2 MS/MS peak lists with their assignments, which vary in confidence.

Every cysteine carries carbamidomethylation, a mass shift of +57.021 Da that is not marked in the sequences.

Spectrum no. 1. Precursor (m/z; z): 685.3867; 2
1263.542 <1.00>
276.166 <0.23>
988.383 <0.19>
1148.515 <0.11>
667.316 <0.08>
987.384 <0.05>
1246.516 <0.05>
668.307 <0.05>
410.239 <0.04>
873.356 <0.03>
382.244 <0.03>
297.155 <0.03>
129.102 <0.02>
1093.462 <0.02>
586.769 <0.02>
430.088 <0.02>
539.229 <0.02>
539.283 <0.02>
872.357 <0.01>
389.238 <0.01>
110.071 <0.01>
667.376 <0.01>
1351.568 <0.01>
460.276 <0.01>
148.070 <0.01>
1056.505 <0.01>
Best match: unidentified

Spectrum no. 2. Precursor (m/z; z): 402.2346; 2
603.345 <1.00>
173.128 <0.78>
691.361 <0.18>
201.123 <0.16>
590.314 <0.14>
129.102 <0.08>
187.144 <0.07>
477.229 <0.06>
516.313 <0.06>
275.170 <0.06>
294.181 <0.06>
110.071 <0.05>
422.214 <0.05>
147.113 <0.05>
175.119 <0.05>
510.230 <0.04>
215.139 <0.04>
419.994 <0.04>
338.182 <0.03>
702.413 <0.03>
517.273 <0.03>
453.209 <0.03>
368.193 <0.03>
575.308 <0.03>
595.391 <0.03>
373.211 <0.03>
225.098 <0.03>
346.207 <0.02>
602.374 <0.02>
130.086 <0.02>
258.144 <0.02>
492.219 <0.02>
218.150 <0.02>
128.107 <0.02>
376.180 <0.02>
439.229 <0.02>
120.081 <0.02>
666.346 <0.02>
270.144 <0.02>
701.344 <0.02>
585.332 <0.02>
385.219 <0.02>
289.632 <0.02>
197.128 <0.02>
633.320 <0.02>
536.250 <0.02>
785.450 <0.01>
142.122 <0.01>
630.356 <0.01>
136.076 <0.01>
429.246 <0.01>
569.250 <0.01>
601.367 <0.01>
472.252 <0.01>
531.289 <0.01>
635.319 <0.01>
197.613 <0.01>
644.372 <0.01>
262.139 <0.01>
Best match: TVSLGAGAK (98%)
What each peak is:
603.345 <1.00> <y7>
173.128 <0.78> <a2>
691.361 <0.18> <?>
201.123 <0.16> <b2>
590.314 <0.14> <?>
129.102 <0.08> <y1-H2O>
187.144 <0.07> <?>
477.229 <0.06> <?>
516.313 <0.06> <y6>
275.170 <0.06> <y3>
294.181 <0.06> <?>
110.071 <0.05> <?>
422.214 <0.05> <?>
147.113 <0.05> <y1>
175.119 <0.05> <?>
510.230 <0.04> <?>
215.139 <0.04> <?>
419.994 <0.04> <?>
338.182 <0.03> <?>
702.413 <0.03> <y8>
517.273 <0.03> <?>
453.209 <0.03> <?>
368.193 <0.03> <?>
575.308 <0.03> <?>
595.391 <0.03> <?>
373.211 <0.03> <?>
225.098 <0.03> <?>
346.207 <0.02> <y4>
602.374 <0.02> <?>
130.086 <0.02> <y1-NH3>
258.144 <0.02> <y3-NH3>
492.219 <0.02> <?>
218.150 <0.02> <y2>
128.107 <0.02> <?>
376.180 <0.02> <?>
439.229 <0.02> <?>
120.081 <0.02> <?>
666.346 <0.02> <?>
270.144 <0.02> <b3-H2O>
701.344 <0.02> <?>
585.332 <0.02> <y7-H2O>
385.219 <0.02> <?>
289.632 <0.02> <?>
197.128 <0.02> <?>
633.320 <0.02> <?>
536.250 <0.02> <?>
785.450 <0.01> <?>
142.122 <0.01> <?>
630.356 <0.01> <?>
136.076 <0.01> <?>
429.246 <0.01> <?>
569.250 <0.01> <?>
601.367 <0.01> <?>
472.252 <0.01> <?>
531.289 <0.01> <?>
635.319 <0.01> <?>
197.613 <0.01> <?>
644.372 <0.01> <?>
262.139 <0.01> <?>

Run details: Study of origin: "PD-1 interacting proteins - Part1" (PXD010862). The sample was sourced from Mus musculus. The study identifies proteins interacting with the coinhibitory receptor PD-1 in primary mouse CD4+ effector T cells by affinity purification of endogenously Twin-Strep-tagged PD-1 followed by mass spectrometry. Cells from PD-1-OST knock-in mice and from wild-type control mice were left unstimulated or treated with pervanadate for 2, 5 or 15 min, in three independent biological replicates. The enzyme used for digestion was trypsin. Measurements were performed with Orbitrap Fusion Lumos as the instrument. These are deconvoluted peaks, so an ion of higher charge, the precursor included, can appear at its 1+ m/z.